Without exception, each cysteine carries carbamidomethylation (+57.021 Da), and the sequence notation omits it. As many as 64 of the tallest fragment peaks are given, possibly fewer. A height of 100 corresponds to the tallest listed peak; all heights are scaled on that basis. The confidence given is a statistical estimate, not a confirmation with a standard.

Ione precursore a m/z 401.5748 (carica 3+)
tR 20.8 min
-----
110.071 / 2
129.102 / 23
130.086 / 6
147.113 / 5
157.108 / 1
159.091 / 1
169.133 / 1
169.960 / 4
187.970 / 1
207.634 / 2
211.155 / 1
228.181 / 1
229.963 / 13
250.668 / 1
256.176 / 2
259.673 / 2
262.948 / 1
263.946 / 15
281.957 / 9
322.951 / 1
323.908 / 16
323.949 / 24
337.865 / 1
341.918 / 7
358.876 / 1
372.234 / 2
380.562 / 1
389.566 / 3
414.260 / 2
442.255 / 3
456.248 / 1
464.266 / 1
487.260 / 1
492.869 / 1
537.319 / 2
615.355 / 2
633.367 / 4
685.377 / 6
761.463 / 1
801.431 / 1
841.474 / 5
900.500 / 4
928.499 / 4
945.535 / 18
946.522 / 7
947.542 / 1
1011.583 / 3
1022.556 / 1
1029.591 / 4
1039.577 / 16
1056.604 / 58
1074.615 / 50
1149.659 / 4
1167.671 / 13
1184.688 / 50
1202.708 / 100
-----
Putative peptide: RVWKDRSKK
Confidence: 99%
Other contenders: n/a
Mods: none | Formula: C53H91N19O13 | Bond coverage: 6 of 8 | Source protein: Coiled-coil domain-containing protein 86 (CCDC86, Q9H6F5) | Protein's organism: Homo sapiens | Measured neutral mass: 1201.703 Da
Ion assignments:
129.102 y1-H2O+
130.086 y1-NH3+
147.113 y1+
159.091 imm W
228.181 a2+
250.668 y4-H2O++
256.176 b2+
259.673 y4++
372.234 RSK internal
414.260 a3+
442.255 b3+
456.248 b7-NH3++
487.260 KDRS internal
615.355 y5-H2O+
633.367 y5+
685.377 b5+
761.463 y6+
841.474 b6+
947.542 y7+
1029.591 y8-NH3+
1039.577 b8-NH3+
1056.604 b8+
1202.708 precursor+

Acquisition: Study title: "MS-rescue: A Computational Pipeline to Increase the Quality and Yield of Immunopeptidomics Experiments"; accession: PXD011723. Material from Homo sapiens was analysed. Prep note: protease digestion skipped. The measurements were made on Orbitrap Fusion Lumos.